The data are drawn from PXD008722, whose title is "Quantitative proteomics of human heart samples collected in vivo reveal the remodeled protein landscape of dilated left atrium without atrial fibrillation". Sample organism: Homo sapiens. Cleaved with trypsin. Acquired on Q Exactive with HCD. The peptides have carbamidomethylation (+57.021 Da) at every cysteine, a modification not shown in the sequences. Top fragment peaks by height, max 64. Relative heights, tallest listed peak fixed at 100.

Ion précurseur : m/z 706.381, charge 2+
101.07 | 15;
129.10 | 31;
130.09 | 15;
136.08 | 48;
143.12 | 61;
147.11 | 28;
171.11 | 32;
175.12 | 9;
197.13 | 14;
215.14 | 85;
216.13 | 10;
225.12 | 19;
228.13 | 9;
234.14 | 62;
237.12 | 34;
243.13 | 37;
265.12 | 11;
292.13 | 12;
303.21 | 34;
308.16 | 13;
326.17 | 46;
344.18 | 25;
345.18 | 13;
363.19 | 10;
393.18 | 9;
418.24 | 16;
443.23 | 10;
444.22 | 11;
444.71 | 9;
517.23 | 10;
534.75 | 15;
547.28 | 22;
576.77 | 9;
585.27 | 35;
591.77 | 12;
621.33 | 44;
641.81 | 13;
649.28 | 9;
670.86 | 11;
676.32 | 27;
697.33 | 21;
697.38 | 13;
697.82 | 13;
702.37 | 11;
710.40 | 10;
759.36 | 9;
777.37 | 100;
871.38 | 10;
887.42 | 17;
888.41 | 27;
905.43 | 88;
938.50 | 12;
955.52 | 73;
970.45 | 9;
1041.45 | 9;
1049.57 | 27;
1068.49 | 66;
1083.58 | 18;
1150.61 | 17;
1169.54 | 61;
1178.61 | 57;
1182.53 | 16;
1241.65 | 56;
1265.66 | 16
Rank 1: AVGTQPRPLEESK
Confidence: firm
Formula: C60H102N18O21
Share of listed intensity explained: 38%
Protein: Cardiomyopathy-associated protein 5 (CMYA5, Q8N3K9)
Position in protein: 2702-2714
Organism: Homo sapiens
Observed mass: 1410.747 Da
Matched peaks: 101.07 = Imm-Q; 129.10 = y1-H2O; 130.09 = y1-NH3; 143.12 = a2; 147.11 = y1; 171.11 = b2; 216.13 = y2-H2O; 228.13 = b3; 234.14 = y2; 345.18 = y3-H2O; 363.19 = y3; 621.33 = y11++; 670.86 = y12++; 697.38 = precursor-H2O++; 702.37 = y6; 710.40 = b7; 938.50 = y8-NH3; 955.52 = y8; 1049.57 = b10; 1083.58 = y9; 1150.61 = a11; 1178.61 = b11; 1241.65 = y11; 1265.66 = b12
Likely interfering peptide: ELTYQTEEDRK/2 at m/z 706.34, with 243.13 = b2; 303.21 = y2; 344.18 = b3; 418.24 = y3; 547.28 = y4; 676.32 = y5; 777.37 = y6; 905.43 = y7; 1068.49 = y8; 1169.54 = y9